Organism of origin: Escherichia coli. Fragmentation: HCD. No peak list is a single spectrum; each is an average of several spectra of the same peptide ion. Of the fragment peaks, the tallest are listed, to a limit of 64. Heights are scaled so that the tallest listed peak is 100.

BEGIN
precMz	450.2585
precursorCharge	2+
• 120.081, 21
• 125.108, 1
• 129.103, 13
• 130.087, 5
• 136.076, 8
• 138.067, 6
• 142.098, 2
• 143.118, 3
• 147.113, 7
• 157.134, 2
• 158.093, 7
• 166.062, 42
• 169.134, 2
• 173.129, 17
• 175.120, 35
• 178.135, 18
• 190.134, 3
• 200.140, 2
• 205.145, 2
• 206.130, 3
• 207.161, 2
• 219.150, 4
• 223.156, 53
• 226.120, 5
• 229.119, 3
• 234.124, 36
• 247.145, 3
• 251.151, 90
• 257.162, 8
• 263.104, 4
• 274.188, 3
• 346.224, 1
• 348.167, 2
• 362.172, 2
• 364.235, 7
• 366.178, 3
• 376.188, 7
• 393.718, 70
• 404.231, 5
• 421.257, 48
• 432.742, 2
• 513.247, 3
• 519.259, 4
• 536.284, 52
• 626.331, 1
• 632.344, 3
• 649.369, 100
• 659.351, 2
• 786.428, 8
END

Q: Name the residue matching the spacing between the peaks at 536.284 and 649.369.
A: The step is 113.085; leucine or isoleucine (L/I) has residue mass 113.084 and matches it.

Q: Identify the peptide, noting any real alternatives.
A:
- LHIDFVR - near certain, 99%

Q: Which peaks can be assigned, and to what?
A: 120.081 -> imm. F, 158.093 -> y1-NH3, 175.120 -> y1, 219.150 -> internal FV-CO, 223.156 -> a2, 229.119 -> internal ID, 247.145 -> internal FV, 251.151 -> b2, 257.162 -> y2-NH3, 263.104 -> internal DF, 274.188 -> y2, 346.224 -> b3-H2O, 362.172 -> internal DFV, 364.235 -> b3, 366.178 -> internal HID, 376.188 -> internal IDF, 393.718 -> y6^2+, 404.231 -> y3-NH3, 421.257 -> y3, 513.247 -> internal HIDF, 519.259 -> y4-NH3, 536.284 -> y4, 626.331 -> b5, 632.344 -> y5-NH3, 649.369 -> y5, 786.428 -> y6

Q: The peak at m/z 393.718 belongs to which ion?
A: The peak at m/z 393.718 is y6^2+: the last 6 residues (HIDFVR), charge 2+.

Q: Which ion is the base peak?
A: The peak at m/z 649.369 is y5: the last 5 residues (IDFVR), charge 1+.

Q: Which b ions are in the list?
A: b2, b3 and b5.

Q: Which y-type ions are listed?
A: y1, y2, y3, y4, y5 and y6.